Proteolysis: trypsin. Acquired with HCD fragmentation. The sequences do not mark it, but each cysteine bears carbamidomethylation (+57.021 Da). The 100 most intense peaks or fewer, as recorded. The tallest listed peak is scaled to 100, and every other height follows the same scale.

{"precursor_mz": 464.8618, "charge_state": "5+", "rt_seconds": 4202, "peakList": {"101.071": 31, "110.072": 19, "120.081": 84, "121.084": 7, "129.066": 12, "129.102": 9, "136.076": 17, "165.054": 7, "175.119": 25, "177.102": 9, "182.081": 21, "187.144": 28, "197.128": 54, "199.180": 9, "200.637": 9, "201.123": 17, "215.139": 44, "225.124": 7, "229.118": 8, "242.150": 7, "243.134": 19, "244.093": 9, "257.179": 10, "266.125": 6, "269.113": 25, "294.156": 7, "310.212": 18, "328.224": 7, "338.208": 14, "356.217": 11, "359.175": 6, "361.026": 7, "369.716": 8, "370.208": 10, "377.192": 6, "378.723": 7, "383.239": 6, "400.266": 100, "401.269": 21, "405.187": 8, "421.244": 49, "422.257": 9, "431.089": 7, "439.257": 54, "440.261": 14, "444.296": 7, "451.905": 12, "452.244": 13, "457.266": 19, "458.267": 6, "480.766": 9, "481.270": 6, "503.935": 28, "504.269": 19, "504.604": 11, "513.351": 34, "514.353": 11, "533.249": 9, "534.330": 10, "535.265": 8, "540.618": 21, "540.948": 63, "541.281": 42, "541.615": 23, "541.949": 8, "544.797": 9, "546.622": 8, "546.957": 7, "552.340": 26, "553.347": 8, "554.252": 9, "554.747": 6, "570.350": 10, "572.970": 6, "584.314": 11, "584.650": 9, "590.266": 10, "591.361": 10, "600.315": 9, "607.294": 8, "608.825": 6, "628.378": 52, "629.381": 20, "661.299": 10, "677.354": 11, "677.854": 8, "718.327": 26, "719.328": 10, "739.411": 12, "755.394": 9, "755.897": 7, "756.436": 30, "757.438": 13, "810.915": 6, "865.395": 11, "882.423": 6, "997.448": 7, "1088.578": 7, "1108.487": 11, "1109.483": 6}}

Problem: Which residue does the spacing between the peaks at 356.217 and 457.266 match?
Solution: Gap of 101.049 observed, consistent with residue mass 101.048 for threonine (T).

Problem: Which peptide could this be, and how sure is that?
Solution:
1) EILTLLQGVHQGAGFQDIPKR (99%)

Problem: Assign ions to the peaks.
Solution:
101.071,imm(Q)
110.072,imm(H)
120.081,imm(F)
121.084,imm(F) M+1
129.066,internal GA
175.119,y1
200.637,y3(2+)
201.123,internal DI-CO
215.139,a2
225.124,b2-H2O
229.118,internal DI
242.150,internal LQ
243.134,b2
244.093,internal QD
257.179,y4(2+)
266.125,internal HQ
294.156,internal GVH
328.224,a3
338.208,b3-H2O
356.217,b3
369.716,y6-H2O(2+)
370.208,y6-NH3(2+)
378.723,y6(2+)
383.239,y3-NH3
400.266,y3
401.269,y3 M+1
439.257,b4-H2O
440.261,b4-H2O M+1
451.905,y12(3+)
452.244,y12(3+) M+1
457.266,b4
458.267,b4 M+1
480.766,y8(2+)
481.270,y8(2+) M+1
503.935,y14(3+)
504.269,y14(3+) M+1
504.604,y14(3+) M+2
513.351,y4
514.353,y4 M+1
544.797,y10(2+)
546.622,y15(3+)
546.957,y15(3+) M+1
552.340,b5-H2O
553.347,b5-H2O M+1
570.350,b5
584.314,y16(3+)
584.650,y16(3+) M+1
600.315,y11-NH3(2+)
608.825,y11(2+)
628.378,y5
629.381,y5 M+1
677.354,y12(2+)
677.854,y12(2+) M+1
739.411,y6-NH3
755.394,y14(2+)
755.897,y14(2+) M+1
756.436,y6
757.438,y6 M+1
810.915,y15-NH3(2+)
1088.578,y10